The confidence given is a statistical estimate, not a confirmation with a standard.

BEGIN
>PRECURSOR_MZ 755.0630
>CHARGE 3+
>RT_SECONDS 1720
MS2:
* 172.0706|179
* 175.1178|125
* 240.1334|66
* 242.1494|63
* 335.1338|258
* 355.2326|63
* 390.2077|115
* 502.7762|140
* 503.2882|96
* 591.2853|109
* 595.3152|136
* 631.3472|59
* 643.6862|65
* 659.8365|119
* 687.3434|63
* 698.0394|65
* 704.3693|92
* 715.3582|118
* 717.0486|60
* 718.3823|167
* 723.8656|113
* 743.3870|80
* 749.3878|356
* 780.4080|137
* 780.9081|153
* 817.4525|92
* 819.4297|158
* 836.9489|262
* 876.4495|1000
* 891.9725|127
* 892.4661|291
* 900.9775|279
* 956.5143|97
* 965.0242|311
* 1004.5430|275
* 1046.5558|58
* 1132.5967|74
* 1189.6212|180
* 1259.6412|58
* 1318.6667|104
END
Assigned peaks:
- y8, 876.4495
- parent-NH3+++, 749.3878
- y17++, 965.0242
- y16-NH3++, 892.4661
- y16++, 900.9775
- y9, 1004.5430
- y15++, 836.9489
- b3, 335.1338
- y11, 1189.6212
- b2, 172.0706
- y6, 718.3823
- y7, 819.4297
- y14++ M+1, 780.9081
- y9++, 502.7762
- y14++, 780.4080
- y11++, 595.3152
- y16-H2O++, 891.9725
- y1, 175.1178
- y12++, 659.8365
- y13-NH3++, 715.3582
- y3, 390.2077
- y13++, 723.8656
- b5, 591.2853
- y12, 1318.6667
- y17-NH3++, 956.5143
- y4, 503.2882
- b7, 817.4525
- b6, 704.3693
- y10, 1132.5967
- y18+++, 698.0394
- y17+++, 643.6862
- int. QLL, 355.2326
- b6-NH3, 687.3434
- int. QL, 242.1494
- y19+++, 717.0486
- y5, 631.3472
- y18++, 1046.5558
- b11, 1259.6412
Possible identities: {"NGYKQLLQEGQKGTSQISQR": "99%"}
Modifications: none | Elemental formula: C95H159N31O33 | Monoisotopic mass: 2262.1717 Da | Share of listed intensity explained: 98% | Bonds covered: 18 of 19 | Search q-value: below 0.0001 | Measured neutral mass: 2262.167 Da | Order taken from the database: S18-Q19

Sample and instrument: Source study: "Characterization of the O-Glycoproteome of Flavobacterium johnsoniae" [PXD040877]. The sample was taken from Flavobacterium johnsoniae UW101. Experimental condition: strain: UW101; extract: SDS-PAGE gel bands, trypsin digest. The digesting enzyme was trypsin. Note that the instrument was Orbitrap Fusion Lumos.